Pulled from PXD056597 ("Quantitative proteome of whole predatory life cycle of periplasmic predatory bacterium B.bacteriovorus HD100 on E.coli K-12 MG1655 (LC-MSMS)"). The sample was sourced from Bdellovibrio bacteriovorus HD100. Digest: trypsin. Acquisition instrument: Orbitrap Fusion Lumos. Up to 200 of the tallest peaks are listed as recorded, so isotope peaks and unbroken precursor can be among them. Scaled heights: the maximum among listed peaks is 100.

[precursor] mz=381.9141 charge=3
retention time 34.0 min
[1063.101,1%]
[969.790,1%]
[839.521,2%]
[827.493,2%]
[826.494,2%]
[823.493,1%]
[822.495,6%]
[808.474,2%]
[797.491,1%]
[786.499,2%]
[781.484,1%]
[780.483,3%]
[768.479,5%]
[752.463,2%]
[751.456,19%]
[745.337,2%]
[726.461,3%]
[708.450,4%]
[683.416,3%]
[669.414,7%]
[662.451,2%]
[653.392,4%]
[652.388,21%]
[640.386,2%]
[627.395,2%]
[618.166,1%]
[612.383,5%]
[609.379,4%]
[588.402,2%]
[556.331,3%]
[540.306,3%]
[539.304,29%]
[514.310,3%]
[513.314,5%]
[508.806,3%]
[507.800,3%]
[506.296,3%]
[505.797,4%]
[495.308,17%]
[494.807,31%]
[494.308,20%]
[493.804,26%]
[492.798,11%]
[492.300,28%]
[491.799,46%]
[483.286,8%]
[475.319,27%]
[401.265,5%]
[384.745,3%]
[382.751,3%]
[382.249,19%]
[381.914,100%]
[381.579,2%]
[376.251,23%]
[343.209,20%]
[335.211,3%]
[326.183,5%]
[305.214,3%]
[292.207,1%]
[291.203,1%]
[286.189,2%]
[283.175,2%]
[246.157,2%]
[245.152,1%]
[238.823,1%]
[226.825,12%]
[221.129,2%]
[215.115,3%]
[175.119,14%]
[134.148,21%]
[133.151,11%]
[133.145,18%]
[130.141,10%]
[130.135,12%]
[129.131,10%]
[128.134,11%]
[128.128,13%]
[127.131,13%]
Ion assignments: [(175.12, "y_1 +R"), (246.16, "y_2 +A"), (343.21, "y_3 +P"), (556.33, "y_5 +GR"), (669.41, "y_6 +I"), (335.21, "y_6 2+"), (768.48, "y_7 +V"), (384.75, "y_7 2+"), (376.25, "b_1 +[TMTpro]-A"), (475.32, "b_2 +V"), (588.40, "b_3 +I"), (401.27, "b_5 2+ +GR"), (326.18, "y_3-NH3"), (539.30, "y_5-NH3"), (652.39, "y_6-NH3"), (751.46, "y_7-NH3"), (381.91, "precursor 3+"), (305.21, "intact tag"), (127.13, "tag reporter"), (128.13, "tag reporter"), (128.13, "tag reporter"), (129.13, "tag reporter"), (130.14, "tag reporter"), (130.14, "tag reporter"), (133.15, "tag reporter"), (133.15, "tag reporter"), (134.15, "tag reporter"), (382.25, "precursor 3+ isotope"), (540.31, "y_5-NH3 isotope"), (653.39, "y_6-NH3 isotope"), (752.46, "y_7-NH3 isotope")]
Hits: {"[TMTpro]-AVIGRPAR": "99%"}
Chemical formula: C44[13C]7H91N15[15N]2O12
Mass error: -0.3 ppm
Explained intensity: 60%
Bond coverage: 6 of 7
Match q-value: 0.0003
Source protein: Molecular chaperone, Hsp70 family (hsp, Q6MI83)
Organism: Bdellovibrio bacteriovorus
Measured neutral mass: 1142.720 Da
Order not shown by the fragments: G4-R5